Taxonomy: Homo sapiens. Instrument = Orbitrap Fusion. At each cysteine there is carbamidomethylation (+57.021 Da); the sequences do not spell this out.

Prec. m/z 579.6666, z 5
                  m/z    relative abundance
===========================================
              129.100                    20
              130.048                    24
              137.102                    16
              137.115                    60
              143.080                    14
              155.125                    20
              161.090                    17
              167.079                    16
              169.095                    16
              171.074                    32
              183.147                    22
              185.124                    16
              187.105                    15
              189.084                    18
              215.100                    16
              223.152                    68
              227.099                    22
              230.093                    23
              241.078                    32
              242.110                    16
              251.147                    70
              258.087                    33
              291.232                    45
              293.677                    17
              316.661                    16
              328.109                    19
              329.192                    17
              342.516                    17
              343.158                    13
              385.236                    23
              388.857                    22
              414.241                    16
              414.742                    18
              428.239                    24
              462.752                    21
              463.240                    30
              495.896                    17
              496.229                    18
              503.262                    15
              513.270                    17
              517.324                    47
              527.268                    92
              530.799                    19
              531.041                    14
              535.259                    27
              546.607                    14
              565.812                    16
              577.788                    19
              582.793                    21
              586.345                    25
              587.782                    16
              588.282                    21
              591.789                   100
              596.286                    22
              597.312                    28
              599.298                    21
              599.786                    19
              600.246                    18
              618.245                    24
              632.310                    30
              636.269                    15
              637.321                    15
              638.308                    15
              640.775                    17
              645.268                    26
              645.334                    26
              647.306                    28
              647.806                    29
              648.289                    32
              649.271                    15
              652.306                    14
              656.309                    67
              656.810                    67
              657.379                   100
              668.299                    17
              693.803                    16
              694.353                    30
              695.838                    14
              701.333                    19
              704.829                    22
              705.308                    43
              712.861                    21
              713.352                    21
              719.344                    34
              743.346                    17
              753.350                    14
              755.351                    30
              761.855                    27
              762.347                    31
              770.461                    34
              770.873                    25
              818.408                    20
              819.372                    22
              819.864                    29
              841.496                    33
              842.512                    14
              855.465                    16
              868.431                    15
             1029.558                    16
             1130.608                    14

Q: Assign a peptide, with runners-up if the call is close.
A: HIK[+8.0142]EEPLS[+79.9663]EEEPCTSTAIAS[+79.9663]PEK[+8.0142]K[+8.0142] - 0.99

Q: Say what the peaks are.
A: y1-H2O 137.115, y1 155.125, int(TS-CO) 161.090, int(TS-H2O) 171.074, b3-H2O^2 185.124, int(TS) 189.084, a2 223.152, int(EP) 227.099, int(PC-CO) 230.093, b2 251.147, int(PC) 258.087, y2 291.232, y5-H3PO4^2 293.677, y6-H3PO4^2 329.192, b7^2 428.239, b8-H3PO4^2 462.752, y13^3 495.896, y13^3 M+1 496.229, y4 517.324, b9-H3PO4^2 527.268, y11-H3PO4^2 565.812, y5-H3PO4 586.345, b10-H3PO4^2 591.789, int(PCTSTA) 618.245, b10^2 640.775, b5 645.334, b11-H3PO4^2 656.309, b11-H3PO4^2 M+1 656.810, y6-H3PO4 657.379, y13-H3PO4^2 694.353, b12-H3PO4^2 704.829, b11^2 705.308, y13^2 743.346, y6 755.351, y7-H3PO4 770.461, y8-H3PO4 841.496, y8-H3PO4 M+1 842.512, b7 855.465, y7 868.431, y10-H3PO4 1029.558, y11-H3PO4 1130.608

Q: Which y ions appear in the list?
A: y1, y2, y4, y6, y7 and y13.

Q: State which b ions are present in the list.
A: b2, b5, b7, b10 and b11.